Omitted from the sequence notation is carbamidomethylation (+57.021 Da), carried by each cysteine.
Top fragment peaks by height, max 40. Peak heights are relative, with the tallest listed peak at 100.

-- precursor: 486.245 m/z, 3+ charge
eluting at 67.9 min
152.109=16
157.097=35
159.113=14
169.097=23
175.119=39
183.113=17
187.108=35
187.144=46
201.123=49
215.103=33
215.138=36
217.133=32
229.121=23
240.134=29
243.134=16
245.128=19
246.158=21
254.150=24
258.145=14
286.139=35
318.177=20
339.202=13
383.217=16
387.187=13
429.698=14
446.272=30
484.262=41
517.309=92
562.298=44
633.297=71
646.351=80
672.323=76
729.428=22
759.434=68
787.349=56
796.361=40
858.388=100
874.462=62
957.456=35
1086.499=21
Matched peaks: 175.12 = y1 +R; 246.16 = y2 +A; 383.22 = y3 +H; 484.26 = y4 +T; 672.32 = y6 +GM; 787.35 = y7 +D; 858.39 = y8 +A; 429.70 = y8 2+; 957.46 = y9 +V; 1086.50 = y10 +E; 215.14 = b2 +LT; 254.15 = b3-H2O; 187.14 = a2; 240.13 = int(TGV-H2O); 258.15 = int(TGV); 286.14 = int(GVE); 387.19 = int(TGVE)
Sequence: LTGVEVADGMTHAR
Reliability: 99%
PTMs: none | Monoisotopic mass: 1455.7140 Da | Intensity explained: 42% | Source protein: UDP-N-acetylmuramoyl-tripeptide--D-alanyl-D-alanine ligase (murF, Q5LU75) | Species: Ruegeria pomeroyi | Precursor neutral mass: 1455.713 Da | Order taken from the database: L1-T2, G3-V4, G9-M10

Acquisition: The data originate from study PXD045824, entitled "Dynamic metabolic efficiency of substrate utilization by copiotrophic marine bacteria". The study covers Alteromonas macleodii and Ruegeria pomeroyi DSS-3. Two copiotrophic marine bacteria, Ruegeria pomeroyi DSS-3 and Alteromonas macleodii MIT1002, were grown in batch culture on glucose, acetate, or both at equal carbon equivalents. Growth, uptake, respiration and gene and protein expression were followed through the growth cycle to understand determinants of bacterial growth and carbon use efficiency. Proteomes of biological triplicates were measured by label-free LC-MS/MS. Sample conditions: strain: DSS-3; material: cells; medium: acetate. The digestion used trypsin. Acquisition was done on Orbitrap Fusion.